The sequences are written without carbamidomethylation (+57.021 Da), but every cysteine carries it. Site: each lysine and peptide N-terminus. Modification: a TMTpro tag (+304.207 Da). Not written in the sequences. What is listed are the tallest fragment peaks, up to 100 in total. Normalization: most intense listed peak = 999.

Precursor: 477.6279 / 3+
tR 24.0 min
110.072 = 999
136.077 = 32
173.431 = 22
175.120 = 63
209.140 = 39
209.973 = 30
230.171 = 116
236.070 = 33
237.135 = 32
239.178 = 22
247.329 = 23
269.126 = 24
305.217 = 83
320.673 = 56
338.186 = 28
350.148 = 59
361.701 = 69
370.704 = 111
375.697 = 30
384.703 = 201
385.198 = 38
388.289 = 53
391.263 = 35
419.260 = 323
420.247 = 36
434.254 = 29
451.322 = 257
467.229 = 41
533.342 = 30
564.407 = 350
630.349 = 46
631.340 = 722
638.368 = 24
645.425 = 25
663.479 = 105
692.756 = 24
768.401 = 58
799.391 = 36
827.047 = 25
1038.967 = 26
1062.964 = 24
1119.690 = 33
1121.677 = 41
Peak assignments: 451.322 is y1; 564.407 is y2; 663.479 is y3; 419.260 is b1; 631.340 is b3; 768.401 is b4; 384.703 is b4^2; 375.697 is b4-18^2; 391.263 is a1; 209.140 is internal HV-28; 237.135 is internal HV; 350.148 is internal PDH; 110.072 is imm. H; 305.217 is whole tag
Likeliest peptide: NPDHVLK
Match confidence: very strong
Modified residues: only the fixed ones | Calculated monoisotopic mass: 1429.8538 Da | Precursor mass error: +5.6 ppm | Explained intensity: 74% | Cleavages seen: 5 of 6 | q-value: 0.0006 | Species: Mus musculus

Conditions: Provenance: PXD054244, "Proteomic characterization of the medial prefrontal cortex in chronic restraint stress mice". The sample analysed here came from Mus musculus. Experimental condition: material: medial prefrontal cortex. Digestion enzyme: trypsin. Recorded on Orbitrap Fusion Lumos.